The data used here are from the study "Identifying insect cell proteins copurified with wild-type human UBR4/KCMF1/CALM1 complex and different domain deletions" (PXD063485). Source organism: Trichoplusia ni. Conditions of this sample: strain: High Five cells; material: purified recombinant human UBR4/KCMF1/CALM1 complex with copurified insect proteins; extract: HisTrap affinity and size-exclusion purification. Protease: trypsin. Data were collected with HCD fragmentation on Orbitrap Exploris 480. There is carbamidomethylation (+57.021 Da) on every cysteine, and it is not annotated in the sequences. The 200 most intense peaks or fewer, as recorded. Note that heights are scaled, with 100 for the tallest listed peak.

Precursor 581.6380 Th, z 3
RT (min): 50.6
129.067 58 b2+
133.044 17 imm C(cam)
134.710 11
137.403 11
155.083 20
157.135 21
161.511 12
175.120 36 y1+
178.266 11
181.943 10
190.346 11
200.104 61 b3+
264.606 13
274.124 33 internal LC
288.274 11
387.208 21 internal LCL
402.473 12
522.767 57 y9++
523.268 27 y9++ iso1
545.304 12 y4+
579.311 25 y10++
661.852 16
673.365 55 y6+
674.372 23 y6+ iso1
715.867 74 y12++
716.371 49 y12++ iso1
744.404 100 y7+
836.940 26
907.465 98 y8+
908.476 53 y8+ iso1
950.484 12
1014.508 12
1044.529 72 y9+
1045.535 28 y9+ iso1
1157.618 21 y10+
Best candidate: AGALCLLHYAGAQLER (99%)
Elemental formula: C76H123N23O22S
Precursor error: -0.7 ppm
Explained intensity: 81%
Bond coverage: 10 of 15
Order not fixed by the main ion series: A1-G2, C5-L6, G11-A12, Q13-E15